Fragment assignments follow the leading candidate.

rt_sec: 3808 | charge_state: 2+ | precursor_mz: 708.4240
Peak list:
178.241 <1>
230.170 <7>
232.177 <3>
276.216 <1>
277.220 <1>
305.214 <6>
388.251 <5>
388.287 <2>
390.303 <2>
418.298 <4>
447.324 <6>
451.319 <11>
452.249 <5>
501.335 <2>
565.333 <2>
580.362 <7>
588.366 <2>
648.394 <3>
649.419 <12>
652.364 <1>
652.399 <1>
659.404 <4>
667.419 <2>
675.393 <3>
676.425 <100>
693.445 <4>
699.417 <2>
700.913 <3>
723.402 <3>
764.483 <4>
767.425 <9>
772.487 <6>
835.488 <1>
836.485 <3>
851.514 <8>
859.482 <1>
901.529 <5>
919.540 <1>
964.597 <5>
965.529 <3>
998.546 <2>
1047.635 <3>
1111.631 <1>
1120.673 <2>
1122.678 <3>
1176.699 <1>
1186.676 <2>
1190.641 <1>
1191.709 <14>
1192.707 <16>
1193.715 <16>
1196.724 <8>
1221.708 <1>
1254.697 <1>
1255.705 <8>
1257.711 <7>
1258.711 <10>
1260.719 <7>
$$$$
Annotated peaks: 451.319 -> y1 +K[TMTpro], 580.362 -> y2 +E, 693.445 -> y3 +I, 764.483 -> y4 +A, 851.514 -> y5 +S, 964.597 -> y6 +I, 452.249 -> b1 +[TMTpro]-M[Oxidation], 565.333 -> b2 +I, 652.364 -> b3 +S, 723.402 -> b4 +A, 836.485 -> b5 +I, 965.529 -> b6 +E, 676.425 -> y3-NH3, 501.335 -> b2-CH4SO, 588.366 -> b3-CH4SO, 659.404 -> b4-CH4SO, 772.487 -> b5-CH4SO, 901.529 -> b6-CH4SO, 699.417 -> precursor-H2O^2+, 305.214 -> intact tag
Match: [TMTpro]-M[Oxidation]ISAIEK[TMTpro]
Confidence in the match: 99%
PTMs: a TMTpro tag on the N-terminus, oxidation on M1 and a TMTpro tag on K7; Molecular formula: C50[13C]14H112N10[15N]4O18S; Theoretical neutral mass: 1414.8351 Da; Mass error: -1.2 ppm; Bonds covered: 6 of 6; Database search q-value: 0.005

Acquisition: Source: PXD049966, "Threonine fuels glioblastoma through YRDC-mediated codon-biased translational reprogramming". The sample was obtained from Homo sapiens. Sample details: strain: GSC456; material: glioblastoma stem cells; health: glioblastoma; fraction: 04. Protease used: trypsin. Instrument = Orbitrap Fusion Lumos; fragmentation = HCD.